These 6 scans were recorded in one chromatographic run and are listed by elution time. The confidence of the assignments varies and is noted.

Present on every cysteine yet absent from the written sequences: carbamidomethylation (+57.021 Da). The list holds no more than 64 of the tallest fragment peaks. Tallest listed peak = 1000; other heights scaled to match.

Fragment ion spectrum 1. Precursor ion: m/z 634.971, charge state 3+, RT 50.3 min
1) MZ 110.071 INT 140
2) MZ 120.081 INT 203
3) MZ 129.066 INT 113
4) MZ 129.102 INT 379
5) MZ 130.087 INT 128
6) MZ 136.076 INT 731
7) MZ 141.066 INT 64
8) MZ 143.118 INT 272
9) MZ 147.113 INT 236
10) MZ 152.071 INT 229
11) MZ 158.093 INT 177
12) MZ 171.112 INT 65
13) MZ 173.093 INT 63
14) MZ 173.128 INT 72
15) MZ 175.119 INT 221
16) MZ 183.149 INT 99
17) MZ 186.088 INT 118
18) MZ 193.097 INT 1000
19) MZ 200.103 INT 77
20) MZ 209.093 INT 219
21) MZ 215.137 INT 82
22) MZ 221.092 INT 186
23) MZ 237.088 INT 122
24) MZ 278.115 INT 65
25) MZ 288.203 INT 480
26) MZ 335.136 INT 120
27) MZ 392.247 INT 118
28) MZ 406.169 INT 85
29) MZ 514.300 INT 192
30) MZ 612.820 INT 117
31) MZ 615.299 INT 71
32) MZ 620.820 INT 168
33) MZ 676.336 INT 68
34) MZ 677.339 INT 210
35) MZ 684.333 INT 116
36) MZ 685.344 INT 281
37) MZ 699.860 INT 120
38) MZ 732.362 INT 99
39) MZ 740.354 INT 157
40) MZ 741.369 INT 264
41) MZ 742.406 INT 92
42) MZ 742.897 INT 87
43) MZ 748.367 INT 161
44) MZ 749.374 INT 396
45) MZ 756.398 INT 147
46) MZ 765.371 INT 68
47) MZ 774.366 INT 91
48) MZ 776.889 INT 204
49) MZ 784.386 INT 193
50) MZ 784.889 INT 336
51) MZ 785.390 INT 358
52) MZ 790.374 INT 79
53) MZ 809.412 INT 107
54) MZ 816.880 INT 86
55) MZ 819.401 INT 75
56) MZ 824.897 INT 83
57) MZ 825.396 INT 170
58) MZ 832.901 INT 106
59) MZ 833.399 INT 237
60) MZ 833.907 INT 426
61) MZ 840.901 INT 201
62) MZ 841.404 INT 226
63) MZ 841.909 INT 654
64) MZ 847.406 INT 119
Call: no peptide assigned

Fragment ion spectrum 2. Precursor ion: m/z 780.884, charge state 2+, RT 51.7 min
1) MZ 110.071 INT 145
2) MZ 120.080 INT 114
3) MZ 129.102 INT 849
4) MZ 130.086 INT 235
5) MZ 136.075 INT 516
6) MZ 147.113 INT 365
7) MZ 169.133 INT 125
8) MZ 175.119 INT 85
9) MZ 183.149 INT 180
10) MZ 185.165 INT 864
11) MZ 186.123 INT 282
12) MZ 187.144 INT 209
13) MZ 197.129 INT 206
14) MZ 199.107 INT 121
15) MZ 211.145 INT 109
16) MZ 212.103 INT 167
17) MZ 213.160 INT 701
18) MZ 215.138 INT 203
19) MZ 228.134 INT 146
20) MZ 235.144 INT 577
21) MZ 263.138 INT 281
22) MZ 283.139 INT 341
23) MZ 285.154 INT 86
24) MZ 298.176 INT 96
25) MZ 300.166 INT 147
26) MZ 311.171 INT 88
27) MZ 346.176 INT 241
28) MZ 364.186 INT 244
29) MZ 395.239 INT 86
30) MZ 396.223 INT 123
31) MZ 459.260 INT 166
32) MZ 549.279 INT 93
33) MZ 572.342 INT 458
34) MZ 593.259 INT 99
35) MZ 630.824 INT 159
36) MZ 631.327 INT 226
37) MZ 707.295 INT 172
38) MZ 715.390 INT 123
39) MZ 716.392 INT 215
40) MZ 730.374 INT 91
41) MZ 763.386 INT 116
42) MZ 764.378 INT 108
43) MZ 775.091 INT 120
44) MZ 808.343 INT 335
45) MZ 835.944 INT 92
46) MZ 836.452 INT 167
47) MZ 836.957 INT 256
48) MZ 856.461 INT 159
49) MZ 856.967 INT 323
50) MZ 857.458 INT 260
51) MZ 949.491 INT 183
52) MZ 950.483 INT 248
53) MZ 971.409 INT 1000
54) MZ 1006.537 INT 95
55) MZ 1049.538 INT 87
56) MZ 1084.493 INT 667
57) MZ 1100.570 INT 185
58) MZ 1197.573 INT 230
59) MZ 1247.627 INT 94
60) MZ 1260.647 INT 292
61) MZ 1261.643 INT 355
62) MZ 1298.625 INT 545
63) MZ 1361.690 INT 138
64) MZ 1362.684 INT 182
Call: YVTLIYTNYEN[Ammonia-loss]GK
Reliability: fair
Competing matches: YVTLIYTN[Ammonia-loss]YENGK, speculative
The peaks do not settle the modification site.
Peak annotations (first sequence): {"y1-H2O": 129.102, "y1-NH3": 130.086, "Imm-Y": 136.075, "y1": 147.113, "y2-H2O": 186.123, "int(TL-CO)": 187.144, "int(TL-H2O)": 197.129, "int(TL)": 215.138, "a2": 235.144, "b2": 263.138, "y3-H2O": 283.139, "b3-H2O": 346.176, "b3": 364.186, "b4-H2O": 459.260, "b5-H2O": 572.342, "y5": 593.259, "y6": 707.295, "y7": 808.343, "b7-H2O": 836.452, "y8": 971.409, "y9": 1084.493, "y10": 1197.573, "y11": 1298.625}

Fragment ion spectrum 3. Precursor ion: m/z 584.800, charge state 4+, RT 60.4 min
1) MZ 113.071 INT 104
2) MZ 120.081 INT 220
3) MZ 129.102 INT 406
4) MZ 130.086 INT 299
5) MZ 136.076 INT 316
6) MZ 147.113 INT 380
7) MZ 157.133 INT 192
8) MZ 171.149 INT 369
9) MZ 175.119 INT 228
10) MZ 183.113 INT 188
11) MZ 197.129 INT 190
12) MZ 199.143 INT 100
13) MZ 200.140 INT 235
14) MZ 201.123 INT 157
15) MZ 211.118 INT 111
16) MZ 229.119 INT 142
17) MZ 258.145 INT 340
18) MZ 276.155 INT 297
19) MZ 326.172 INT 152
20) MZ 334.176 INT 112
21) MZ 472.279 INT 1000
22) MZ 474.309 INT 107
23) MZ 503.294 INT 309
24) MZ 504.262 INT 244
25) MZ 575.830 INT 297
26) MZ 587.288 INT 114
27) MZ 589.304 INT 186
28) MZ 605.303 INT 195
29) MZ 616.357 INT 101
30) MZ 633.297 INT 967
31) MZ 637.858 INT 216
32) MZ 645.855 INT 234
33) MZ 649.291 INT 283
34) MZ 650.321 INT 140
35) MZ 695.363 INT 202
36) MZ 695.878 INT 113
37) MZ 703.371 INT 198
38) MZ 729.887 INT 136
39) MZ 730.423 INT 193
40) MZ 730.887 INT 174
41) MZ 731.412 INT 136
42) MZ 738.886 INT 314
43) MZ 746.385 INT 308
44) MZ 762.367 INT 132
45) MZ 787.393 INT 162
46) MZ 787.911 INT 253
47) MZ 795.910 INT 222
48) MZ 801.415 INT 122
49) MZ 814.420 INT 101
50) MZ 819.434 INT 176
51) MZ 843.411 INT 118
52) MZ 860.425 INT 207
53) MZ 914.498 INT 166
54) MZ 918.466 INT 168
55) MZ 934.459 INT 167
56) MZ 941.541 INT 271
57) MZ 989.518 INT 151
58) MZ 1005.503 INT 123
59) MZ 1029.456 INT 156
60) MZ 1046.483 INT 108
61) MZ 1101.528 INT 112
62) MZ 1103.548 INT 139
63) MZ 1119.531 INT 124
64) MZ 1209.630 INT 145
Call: unidentified

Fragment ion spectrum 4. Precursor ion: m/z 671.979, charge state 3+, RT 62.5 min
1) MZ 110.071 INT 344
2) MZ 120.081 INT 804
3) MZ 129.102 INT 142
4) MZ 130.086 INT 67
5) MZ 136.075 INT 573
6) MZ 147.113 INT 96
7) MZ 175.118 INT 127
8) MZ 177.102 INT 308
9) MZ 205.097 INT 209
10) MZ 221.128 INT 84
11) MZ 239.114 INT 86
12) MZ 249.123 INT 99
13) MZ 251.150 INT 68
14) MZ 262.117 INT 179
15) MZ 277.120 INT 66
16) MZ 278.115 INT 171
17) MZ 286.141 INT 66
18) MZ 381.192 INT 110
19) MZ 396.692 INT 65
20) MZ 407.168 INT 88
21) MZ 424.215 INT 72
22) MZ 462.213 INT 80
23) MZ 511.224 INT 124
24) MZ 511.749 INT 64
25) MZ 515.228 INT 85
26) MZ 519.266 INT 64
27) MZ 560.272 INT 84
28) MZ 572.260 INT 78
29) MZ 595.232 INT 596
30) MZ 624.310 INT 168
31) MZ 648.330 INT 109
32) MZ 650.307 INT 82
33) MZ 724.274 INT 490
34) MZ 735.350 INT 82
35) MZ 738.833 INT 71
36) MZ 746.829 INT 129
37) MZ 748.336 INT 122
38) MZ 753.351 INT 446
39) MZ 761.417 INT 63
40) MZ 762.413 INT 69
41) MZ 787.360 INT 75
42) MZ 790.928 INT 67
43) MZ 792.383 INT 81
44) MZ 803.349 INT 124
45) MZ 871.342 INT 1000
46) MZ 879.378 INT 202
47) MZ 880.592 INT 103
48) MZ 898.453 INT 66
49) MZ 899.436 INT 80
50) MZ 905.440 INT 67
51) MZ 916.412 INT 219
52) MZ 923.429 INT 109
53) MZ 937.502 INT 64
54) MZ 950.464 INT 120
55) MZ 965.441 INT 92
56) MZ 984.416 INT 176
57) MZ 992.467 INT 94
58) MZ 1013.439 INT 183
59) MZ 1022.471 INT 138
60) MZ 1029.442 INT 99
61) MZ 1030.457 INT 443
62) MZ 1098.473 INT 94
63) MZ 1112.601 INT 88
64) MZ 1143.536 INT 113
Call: GFGFITFTNPEHASDAM[Oxidation]R
Reliability: speculative
Competing matches: AHEHIFGMVLMNDWSAR, speculative; GFGFITFTNPEH[Oxidation]ASDAMR, speculative
Peak annotations (first sequence): {"Imm-H": 110.071, "Imm-F": 120.081, "y1": 175.118, "a2": 177.102, "b2": 205.097, "b3": 262.117, "y9++": 515.228, "y13++": 746.829, "y7": 803.349, "y9-CH4SO": 965.441, "y9": 1029.442}

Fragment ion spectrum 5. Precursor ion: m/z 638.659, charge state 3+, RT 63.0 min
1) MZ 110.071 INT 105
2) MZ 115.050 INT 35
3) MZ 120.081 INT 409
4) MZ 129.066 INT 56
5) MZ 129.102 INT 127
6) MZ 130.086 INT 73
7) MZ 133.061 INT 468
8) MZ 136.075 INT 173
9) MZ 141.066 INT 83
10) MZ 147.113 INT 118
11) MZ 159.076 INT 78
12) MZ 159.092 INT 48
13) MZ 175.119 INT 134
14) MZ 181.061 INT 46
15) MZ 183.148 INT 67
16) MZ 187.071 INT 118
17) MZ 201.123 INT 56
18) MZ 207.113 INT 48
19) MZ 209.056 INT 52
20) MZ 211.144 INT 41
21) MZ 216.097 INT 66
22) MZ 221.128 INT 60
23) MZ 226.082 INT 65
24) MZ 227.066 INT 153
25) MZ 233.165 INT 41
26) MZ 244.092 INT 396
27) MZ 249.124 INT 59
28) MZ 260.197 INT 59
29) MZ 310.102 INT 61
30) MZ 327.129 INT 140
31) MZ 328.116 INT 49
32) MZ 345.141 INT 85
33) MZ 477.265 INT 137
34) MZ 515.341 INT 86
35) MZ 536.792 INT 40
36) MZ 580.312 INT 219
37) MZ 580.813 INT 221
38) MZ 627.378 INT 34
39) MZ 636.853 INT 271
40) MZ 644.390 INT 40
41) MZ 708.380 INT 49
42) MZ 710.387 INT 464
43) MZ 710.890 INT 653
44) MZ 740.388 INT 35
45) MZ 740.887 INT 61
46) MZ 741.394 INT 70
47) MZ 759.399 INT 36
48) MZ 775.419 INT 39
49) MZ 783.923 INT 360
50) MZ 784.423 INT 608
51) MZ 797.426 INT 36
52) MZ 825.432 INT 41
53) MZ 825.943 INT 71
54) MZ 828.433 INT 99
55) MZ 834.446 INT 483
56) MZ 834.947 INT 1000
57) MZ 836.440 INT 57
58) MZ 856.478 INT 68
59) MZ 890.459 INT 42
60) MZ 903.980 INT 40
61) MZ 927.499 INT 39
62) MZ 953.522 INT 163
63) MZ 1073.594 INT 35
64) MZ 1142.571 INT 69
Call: DQTFFLSQVSQDALRR with an M+3 precursor
Reliability: good
Modifications: none
Calculated monoisotopic mass: 1909.9646 Da
Matched intensity: 71%
Order taken from the database: D1-Q2, Q8-D12, A13-R15
Peak annotations: {"Imm-F": 120.081, "int(DA-CO)": 159.076, "y1": 175.119, "int(DA)": 187.071, "int(LS)": 201.123, "a2": 216.097, "int(TF-CO)": 221.128, "b2-H2O": 226.082, "b2-NH3": 227.066, "b2": 244.092, "int(TF)": 249.124, "b3-H2O": 327.129, "b3-NH3": 328.116, "b3": 345.141, "y4": 515.341, "y9++": 536.792, "y10++": 580.312, "y10++ iso1": 580.813, "y11++": 636.853, "y12++": 710.387, "y12++ iso1": 710.890, "y6-NH3": 741.394, "y13++": 783.923, "y13++ iso1": 784.423, "y14-H2O++": 825.432, "y7-NH3": 828.433, "y14++": 834.446, "y14++ iso1": 834.947, "y8-NH3": 927.499}

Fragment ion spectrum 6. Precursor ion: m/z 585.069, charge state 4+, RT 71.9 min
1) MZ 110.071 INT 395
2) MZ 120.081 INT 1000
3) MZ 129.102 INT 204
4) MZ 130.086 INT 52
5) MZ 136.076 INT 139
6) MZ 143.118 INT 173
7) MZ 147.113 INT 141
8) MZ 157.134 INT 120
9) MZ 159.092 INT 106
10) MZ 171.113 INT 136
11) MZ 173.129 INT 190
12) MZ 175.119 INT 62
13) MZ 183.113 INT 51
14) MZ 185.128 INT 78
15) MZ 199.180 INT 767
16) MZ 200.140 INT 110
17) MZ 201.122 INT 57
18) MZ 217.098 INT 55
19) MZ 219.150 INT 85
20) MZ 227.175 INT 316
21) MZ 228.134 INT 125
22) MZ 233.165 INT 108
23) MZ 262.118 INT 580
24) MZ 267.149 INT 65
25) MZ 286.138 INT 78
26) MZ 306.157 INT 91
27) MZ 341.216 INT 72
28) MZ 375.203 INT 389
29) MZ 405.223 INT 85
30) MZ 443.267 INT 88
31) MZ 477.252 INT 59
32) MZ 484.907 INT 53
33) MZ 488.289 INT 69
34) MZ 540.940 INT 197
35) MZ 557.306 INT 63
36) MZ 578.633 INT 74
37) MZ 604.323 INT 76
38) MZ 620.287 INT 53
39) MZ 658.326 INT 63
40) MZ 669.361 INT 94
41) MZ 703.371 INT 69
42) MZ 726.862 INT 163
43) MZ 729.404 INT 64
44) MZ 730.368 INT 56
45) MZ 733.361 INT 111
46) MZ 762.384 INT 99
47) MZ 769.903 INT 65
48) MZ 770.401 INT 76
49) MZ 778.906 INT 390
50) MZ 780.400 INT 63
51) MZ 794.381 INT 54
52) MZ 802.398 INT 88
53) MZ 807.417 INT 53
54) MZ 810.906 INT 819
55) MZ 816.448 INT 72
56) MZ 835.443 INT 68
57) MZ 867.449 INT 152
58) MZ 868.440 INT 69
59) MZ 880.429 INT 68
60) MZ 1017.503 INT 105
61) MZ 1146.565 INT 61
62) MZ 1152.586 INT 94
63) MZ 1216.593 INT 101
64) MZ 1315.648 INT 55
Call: ILFNLLPAHVAQHFLM[Oxidation]SNPR with an M+3 precursor
Reliability: good
Competing matches: ILFNLLPAHVAQHFLMSNP[Oxidation]R with an M+3 precursor, speculative
The peaks do not settle the modification site.
Modifications: oxidation on M16
Calculated monoisotopic mass: 2333.2467 Da
Matched intensity: 74%
Order taken from the database: F3-N4, A11-Q12, M16-P19
Peak annotations (first sequence): {"Imm-H": 110.071, "Imm-F": 120.081, "int(VA-CO)": 143.118, "int(VA)": 171.113, "y1": 175.119, "a2": 199.180, "int(NL-CO)": 200.140, "b2": 227.175, "int(NL)": 228.134, "int(FN)": 262.118, "int(PAH)": 306.157, "int(NLL)": 341.216, "int(LFN)": 375.203, "int(PAHV)": 405.223, "y12+++": 484.907, "b4": 488.289, "y14+++": 540.940, "y15+++": 578.633, "int(PAHVAQ)": 604.323, "y5": 620.287, "y11++": 658.326, "y18+++": 703.371, "y12++": 726.862, "y6": 733.361, "y13++": 762.384, "y14-CH4SO++": 778.906, "y14-NH3++": 802.398, "y14++": 810.906, "y15++": 867.449, "y7": 880.429, "y8": 1017.503, "y10-CH4SO": 1152.586, "y10": 1216.593, "y11": 1315.648}

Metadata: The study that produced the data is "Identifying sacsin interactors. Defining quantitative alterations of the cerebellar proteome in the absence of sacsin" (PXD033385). Organisms in this study: Homo sapiens and Mus musculus. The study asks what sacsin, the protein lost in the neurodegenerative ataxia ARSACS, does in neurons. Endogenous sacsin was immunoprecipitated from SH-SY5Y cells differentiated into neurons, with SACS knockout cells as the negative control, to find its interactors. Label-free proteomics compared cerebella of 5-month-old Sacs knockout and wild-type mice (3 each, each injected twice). Protein digestion was performed with trypsin. Spectra were acquired by HCD fragmentation.